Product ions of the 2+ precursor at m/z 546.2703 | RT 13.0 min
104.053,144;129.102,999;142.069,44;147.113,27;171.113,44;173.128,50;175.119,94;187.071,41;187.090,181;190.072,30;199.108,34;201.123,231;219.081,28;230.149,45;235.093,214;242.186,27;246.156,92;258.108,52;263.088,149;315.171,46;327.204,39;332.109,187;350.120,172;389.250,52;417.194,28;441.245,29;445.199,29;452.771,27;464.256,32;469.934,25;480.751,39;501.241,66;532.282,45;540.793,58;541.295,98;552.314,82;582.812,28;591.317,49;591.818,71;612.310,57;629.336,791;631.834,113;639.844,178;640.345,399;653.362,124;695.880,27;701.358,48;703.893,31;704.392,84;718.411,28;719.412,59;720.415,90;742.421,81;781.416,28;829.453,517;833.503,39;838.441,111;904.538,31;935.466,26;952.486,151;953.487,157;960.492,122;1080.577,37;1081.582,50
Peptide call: MMSIPNRDK [0.99]
PTMs: none
Elemental formula: C44H78N14O14S2
Calculated monoisotopic mass: 1090.5263 Da
What each peak is: immonium M (104.053) | y1-H2O (129.102) | y1 (147.113) | a2 (235.093) | b2 (263.088) | y5++ (315.171) | b3-H2O (332.109) | b3 (350.120) | y8++ (480.751) | y4 (532.282) | y5-NH3 (612.310) | y5 (629.336) | y6 (742.421) | y7 (829.453) | y8 (960.492)
Likely co-fragmented peptide: DLKPTKNGQTYTIR, charge 3, m/z 545.63; its peaks: y1 (175.119) | y3 (389.250) | y4 (552.314) | y5 (653.362) | y6 (781.416) | y7 (838.441) | y8 (952.486) | y9 (1080.577)

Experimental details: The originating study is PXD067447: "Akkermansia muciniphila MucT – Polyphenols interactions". Organism: Akkermansia muciniphila ATCC BAA-835. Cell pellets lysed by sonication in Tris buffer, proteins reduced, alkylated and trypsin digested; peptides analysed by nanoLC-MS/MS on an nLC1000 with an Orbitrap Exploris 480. Sample conditions: strain: MucT (ATCC BAA-835); material: cells; medium: basal medium; treatment: vehicle control; time: 21 h. Digestion protease: trypsin. Mass spectrometer: Orbitrap Exploris 480. Fragmentation method: HCD.